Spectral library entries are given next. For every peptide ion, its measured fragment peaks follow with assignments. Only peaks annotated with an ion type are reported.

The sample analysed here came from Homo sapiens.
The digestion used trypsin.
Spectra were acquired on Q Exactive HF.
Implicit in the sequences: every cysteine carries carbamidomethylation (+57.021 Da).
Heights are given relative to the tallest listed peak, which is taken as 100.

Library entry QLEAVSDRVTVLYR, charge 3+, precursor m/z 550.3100
(175.12, 100) = y1
(704.38, 98) = y12++
(639.86, 98) = y11++
(554.81, 91) = y9++
(604.34, 53) = y10++
(453.78, 51) = y7++
(544.30, 40) = parent-H2O+++
(136.08, 33) = imm. Y
(695.37, 27) = y12-H2O++
(214.16, 15) = a2
(225.12, 14) = b2-NH3
(102.06, 14) = imm. E
(651.38, 14) = y5
(224.14, 14) = b2-H2O
(158.09, 13) = y1-NH3
(354.17, 13) = b3-NH3
(321.16, 11) = y2-NH3
(760.92, 10) = y13++
Certainty: strong

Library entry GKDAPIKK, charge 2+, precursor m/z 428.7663
(129.10, 100) = y1-H2O
(671.41, 23) = y6
(147.11, 16) = y1
(275.21, 14) = y2
(339.24, 7) = internal-PIK
(186.12, 7) = b2
(130.09, 7) = y1-NH3
(556.38, 7) = y5
(485.34, 6) = y4
(284.13, 4) = b3-NH3
Certainty: very strong

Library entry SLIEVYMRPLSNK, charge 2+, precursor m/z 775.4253
(1008.53, 100) = y8
(173.13, 78) = a2
(201.12, 78) = b2
(1107.60, 70) = y9
(1236.63, 67) = y10
(243.13, 50) = internal-IE
(129.10, 48) = y1-H2O
(136.08, 39) = imm. Y
(314.21, 37) = b3
(147.11, 23) = y1
(1349.70, 21) = y11
(845.47, 16) = y7
(443.25, 15) = b4
(714.43, 14) = y6
(130.09, 10) = y1-NH3
Certainty: very strong

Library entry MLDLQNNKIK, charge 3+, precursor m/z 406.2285
(217.14, 100) = a2
(104.05, 93) = imm. M
(129.10, 77) = y1-H2O
(147.11, 52) = y1
(130.09, 40) = y1-NH3
(616.38, 39) = y5
(744.44, 25) = y6
(727.41, 23) = y6-NH3
(429.26, 21) = y7++
(101.07, 13) = imm. Q
(857.52, 11) = y7
(360.16, 10) = b3
(388.29, 8) = y3
(260.20, 8) = y2
(357.19, 7) = internal-NNK
(470.27, 7) = internal-NNKI
(478.26, 7) = y8-NH3++
(543.31, 7) = y9++
(364.21, 7) = y6-NH3++
Certainty: very strong

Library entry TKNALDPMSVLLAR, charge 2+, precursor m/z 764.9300
(886.52, 100) = y8
(1299.72, 33) = y12
(1001.54, 32) = y9
(175.12, 10) = y1
(643.34, 10) = b6
(230.15, 10) = b2
(1114.62, 10) = y10
(1185.65, 9) = y11
(186.09, 6) = internal-NA
(212.14, 5) = b2-H2O
(714.40, 5) = y13++
(344.19, 4) = b3
(246.16, 4) = y2
Certainty: very strong